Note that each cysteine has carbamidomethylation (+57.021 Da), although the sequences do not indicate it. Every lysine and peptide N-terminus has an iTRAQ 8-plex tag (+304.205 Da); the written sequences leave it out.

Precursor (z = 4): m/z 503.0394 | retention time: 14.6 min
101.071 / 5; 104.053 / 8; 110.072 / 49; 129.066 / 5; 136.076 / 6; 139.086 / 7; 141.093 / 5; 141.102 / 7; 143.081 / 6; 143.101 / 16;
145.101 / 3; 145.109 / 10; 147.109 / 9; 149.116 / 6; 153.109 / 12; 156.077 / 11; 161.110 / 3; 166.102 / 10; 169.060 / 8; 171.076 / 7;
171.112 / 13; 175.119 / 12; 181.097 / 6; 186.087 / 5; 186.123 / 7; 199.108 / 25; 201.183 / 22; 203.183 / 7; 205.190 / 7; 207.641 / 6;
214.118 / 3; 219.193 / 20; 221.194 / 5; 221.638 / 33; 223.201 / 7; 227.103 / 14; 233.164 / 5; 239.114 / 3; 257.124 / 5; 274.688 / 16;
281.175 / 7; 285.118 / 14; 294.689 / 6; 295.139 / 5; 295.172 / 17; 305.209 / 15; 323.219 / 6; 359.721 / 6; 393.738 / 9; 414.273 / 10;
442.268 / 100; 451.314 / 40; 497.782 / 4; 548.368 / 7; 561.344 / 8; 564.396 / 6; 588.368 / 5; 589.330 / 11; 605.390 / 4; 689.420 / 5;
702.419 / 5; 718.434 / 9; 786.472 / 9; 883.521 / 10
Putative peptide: HFIPEPTPPTHK
ID confidence: confident, 99%
Mods: only the fixed ones | Calculated monoisotopic mass: 2008.1356 Da | Precursor error: -3.5 ppm | Share of listed intensity explained: 53% | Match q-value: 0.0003 | Protein match: Calpastatin (CAST, A0A140DPC0) | Protein positions: 819-830 | Taxon: Ctenopharyngodon idella | Measured neutral mass: 2008.128 Da | Residues the ladder does not order: P4-T7
Labelled peaks:
| m/z | ion |
|---|---|
| 110.072 | imm. H |
| 171.112 | internal PT-CO |
| 181.097 | internal PT-H2O |
| 199.108 | internal PT |
| 221.638 | b1²⁺ |
| 227.103 | internal PE |
| 294.689 | y2²⁺ |
| 295.172 | b2²⁺ |
| 305.209 | cleaved tag |
| 393.738 | y4²⁺ |
| 414.273 | a1 |
| 442.268 | b1 |
| 451.314 | y1 |
| 561.344 | a2 |
| 588.368 | y2 |
| 589.330 | b2 |
| 689.420 | y3 |
| 702.419 | b3 |
| 786.472 | y4 |
| 883.521 | y5 |

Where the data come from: The protease here was trypsin. MS used: Q Exactive.